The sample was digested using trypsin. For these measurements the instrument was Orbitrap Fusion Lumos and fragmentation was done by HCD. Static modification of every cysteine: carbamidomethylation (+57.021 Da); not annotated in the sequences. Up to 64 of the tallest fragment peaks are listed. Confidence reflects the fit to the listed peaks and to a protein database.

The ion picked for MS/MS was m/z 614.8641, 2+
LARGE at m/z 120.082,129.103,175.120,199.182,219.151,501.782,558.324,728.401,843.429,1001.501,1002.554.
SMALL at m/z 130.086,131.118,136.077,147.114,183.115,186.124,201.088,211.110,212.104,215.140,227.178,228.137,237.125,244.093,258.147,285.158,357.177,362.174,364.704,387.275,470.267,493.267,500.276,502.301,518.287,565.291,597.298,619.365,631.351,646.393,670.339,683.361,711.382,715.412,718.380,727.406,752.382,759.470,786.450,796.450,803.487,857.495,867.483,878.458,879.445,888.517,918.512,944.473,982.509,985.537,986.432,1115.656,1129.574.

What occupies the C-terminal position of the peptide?
Lysine, i.e. K.

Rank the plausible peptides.
ILNELKEIEK, 0.99

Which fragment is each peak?
  147.114 y1
  518.287 y4
  759.470 y6
  888.517 y7
  1002.554 y8
  501.782 y8(2+)
  558.324 y9(2+)
  227.178 b2
  470.267 b4
  129.103 y1-H2O
  130.086 y1-NH3
  258.147 y2-H2O
  500.276 y4-H2O
  985.537 y8-NH3
  493.267 y8-NH3(2+)
  199.182 a2

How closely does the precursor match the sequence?
Compared with the calculated m/z (614.8610), the error amounts to +5.0 ppm.

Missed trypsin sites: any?
1: after K6.